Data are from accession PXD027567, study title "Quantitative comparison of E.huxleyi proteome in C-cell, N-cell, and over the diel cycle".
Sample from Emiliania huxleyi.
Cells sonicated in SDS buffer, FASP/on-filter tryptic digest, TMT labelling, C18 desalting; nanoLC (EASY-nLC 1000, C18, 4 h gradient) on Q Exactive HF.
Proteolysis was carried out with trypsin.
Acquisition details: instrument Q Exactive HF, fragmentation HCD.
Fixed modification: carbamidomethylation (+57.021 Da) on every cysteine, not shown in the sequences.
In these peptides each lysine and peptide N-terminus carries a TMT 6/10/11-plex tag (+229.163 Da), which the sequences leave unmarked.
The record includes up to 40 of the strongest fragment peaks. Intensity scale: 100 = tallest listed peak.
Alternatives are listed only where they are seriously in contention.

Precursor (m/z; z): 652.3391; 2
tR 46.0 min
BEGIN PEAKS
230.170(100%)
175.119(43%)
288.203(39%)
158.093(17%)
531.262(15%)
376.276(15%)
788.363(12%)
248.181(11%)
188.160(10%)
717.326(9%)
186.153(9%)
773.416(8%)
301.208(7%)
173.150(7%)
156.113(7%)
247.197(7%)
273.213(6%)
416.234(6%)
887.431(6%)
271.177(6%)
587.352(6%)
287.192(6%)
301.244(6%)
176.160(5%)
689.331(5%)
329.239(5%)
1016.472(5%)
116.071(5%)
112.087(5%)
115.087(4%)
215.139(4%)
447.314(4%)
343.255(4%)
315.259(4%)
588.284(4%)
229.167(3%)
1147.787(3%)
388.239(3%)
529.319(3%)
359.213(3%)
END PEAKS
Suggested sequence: GEDGEAVELR - 99%
Error: +1.4 ppm | Cleavages seen: 9 of 9 | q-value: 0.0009 | Order not shown by the fragments: none
Assigned peaks:
230.170,tag ion
175.119,y1
288.203,y2
158.093,y1-NH3
531.262,b3
788.363,b6
717.326,b5
773.416,y7
416.234,b2
887.431,b7
271.177,y2-NH3
587.352,y5
287.192,b1
689.331,a5
1016.472,b8
112.087,imm. R-NH3
588.284,b4
388.239,a2